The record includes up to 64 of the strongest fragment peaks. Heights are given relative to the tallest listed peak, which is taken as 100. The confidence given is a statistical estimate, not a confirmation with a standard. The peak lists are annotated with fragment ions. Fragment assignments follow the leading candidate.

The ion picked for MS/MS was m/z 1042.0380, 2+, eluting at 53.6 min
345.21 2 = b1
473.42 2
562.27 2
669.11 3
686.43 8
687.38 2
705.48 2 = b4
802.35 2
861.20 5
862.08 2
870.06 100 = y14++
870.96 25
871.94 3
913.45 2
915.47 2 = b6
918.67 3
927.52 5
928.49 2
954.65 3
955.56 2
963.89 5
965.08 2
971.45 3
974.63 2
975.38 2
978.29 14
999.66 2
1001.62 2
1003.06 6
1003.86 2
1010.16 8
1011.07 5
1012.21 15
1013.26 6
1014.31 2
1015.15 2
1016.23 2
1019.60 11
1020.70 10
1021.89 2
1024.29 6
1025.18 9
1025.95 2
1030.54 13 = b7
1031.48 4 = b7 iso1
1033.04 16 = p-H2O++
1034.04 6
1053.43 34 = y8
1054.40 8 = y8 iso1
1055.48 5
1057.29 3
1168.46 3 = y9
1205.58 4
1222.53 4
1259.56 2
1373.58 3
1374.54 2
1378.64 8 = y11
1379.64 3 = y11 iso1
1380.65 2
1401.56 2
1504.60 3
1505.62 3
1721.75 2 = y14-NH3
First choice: [TMT6plex]-N[Deamidated]GFRPLDMNLYTQQR
Est. probability: 0.75
Neutral mass: 2082.061 Da

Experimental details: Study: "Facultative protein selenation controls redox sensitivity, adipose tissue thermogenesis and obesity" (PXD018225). Sample organism: Mus musculus. Proteins were cut into peptides with trypsin. Fragmentation: CID; instrument: LTQ Orbitrap Velos. Fragment tolerance: 0.5 m/z.